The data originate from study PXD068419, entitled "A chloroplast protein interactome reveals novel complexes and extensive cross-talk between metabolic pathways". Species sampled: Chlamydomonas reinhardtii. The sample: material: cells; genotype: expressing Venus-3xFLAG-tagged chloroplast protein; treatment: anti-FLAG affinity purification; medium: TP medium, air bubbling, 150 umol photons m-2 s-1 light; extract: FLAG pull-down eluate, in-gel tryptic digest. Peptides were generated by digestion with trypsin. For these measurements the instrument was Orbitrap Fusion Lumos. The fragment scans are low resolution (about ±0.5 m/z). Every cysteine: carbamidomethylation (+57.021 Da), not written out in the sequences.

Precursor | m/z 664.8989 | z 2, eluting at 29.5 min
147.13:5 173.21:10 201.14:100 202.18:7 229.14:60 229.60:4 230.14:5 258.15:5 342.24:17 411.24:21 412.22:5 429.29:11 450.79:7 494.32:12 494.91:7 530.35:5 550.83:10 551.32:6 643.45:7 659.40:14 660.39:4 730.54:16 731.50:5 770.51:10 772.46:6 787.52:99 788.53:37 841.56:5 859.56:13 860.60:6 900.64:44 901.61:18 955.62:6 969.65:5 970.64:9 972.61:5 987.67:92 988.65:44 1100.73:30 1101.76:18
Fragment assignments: a2 = 201.14; y7 = 787.52; y9 = 987.67; b2 = 229.14; y9 M+1 = 988.65; y8 = 900.64; y7 M+1 = 788.53; y10 = 1100.73; b4-H2O = 411.24; y8 M+1 = 901.61; y10 M+1 = 1101.76; b3 = 342.24; y6 = 730.54; y9^2+ = 494.32; b4 = 429.29; y7-NH3 = 770.51; y10^2+ = 550.83; y9-NH3 = 970.64; y8^2+ = 450.79; y5 = 643.45; b9 = 955.62; y6 M+1 = 731.50; y2-NH3 = 258.15; y9-H2O = 969.65; y4 = 530.35; y1 = 147.13
Peptide call: DILSLGSLRVQK
How sure: 99%
Alternative assignments: nothing close
Modifications: none
Formula: C58H105N17O18
Monoisotopic mass: 1327.7823 Da
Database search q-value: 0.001
Protein's organism: Chlamydomonas reinhardtii
Measured neutral mass: 1327.783 Da
Order not shown by the fragments: D1-I2, V10-Q11